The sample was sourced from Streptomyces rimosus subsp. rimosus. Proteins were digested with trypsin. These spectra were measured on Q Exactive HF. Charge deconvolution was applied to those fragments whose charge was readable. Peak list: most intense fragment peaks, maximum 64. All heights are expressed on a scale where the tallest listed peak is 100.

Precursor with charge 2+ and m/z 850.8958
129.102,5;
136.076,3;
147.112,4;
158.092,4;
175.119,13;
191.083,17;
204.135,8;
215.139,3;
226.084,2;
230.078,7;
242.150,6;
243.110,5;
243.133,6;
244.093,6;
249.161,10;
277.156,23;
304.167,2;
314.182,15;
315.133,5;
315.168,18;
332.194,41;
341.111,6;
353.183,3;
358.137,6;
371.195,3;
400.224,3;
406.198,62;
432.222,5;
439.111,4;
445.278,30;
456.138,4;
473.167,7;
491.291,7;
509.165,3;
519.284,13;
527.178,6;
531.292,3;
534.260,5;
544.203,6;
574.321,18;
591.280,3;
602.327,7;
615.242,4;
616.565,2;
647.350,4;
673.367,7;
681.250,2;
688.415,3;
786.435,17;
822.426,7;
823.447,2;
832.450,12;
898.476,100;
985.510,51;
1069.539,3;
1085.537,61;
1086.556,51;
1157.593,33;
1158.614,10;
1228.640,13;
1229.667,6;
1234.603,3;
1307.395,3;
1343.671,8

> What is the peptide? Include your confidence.
  DNQDAATSPGAAAVQER - 99%

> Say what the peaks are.
158.092 y1-NH3 | 175.119 y1 | 230.078 b2 | 242.150 internal AAV | 243.110 internal NQ | 244.093 internal QD | 304.167 y2 | 315.133 internal QDA | 341.111 b3-NH3 | 358.137 b3 | 432.222 y3 | 456.138 b4-NH3 | 473.167 b4 | 527.178 b5-NH3 | 531.292 y4 | 544.203 b5 | 602.327 y5 | 615.242 b6 | 673.367 y6 | 898.476 y9 | 985.510 y10 | 1069.539 y11-NH3 | 1086.556 y11 | 1157.593 y12 | 1228.640 y13 | 1343.671 y14

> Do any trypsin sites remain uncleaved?
No.

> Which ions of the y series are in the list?
y1, y2, y3, y4, y5, y6, y9, y10, y11, y12, y13 and y14.